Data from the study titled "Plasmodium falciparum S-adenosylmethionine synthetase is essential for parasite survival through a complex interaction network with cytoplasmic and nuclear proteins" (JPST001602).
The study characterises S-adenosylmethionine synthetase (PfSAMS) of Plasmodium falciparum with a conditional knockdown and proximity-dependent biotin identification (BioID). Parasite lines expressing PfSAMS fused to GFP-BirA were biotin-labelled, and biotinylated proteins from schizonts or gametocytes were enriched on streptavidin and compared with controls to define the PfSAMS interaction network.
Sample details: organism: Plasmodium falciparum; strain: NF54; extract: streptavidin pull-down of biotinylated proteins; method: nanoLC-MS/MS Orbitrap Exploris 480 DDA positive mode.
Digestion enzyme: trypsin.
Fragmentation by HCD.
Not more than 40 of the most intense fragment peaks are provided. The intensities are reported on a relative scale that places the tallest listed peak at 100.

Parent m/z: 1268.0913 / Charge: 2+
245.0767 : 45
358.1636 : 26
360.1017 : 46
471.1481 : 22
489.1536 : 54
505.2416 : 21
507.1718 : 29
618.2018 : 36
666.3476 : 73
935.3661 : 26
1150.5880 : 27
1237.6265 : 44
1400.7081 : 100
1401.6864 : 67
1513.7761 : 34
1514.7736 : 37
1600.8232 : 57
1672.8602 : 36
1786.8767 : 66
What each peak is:
666.3476	y5
1150.5880	y9
1237.6265	y10
1400.7081	y11
1513.7761	y12
1600.8232	y13
1786.8767	y15
507.1718	b4
935.3661	b8
489.1536	b4-H2O
618.2018	b5-H2O
245.0767	internal DE
358.1636	internal DEL
360.1017	internal DDE
1514.7736	y12 13C
Candidate peptides:
#1 EFDDELDASIYSEELLNEYLK, 0.90
Theoretical neutral mass: 2534.1588 Da; Error: +3.6 ppm; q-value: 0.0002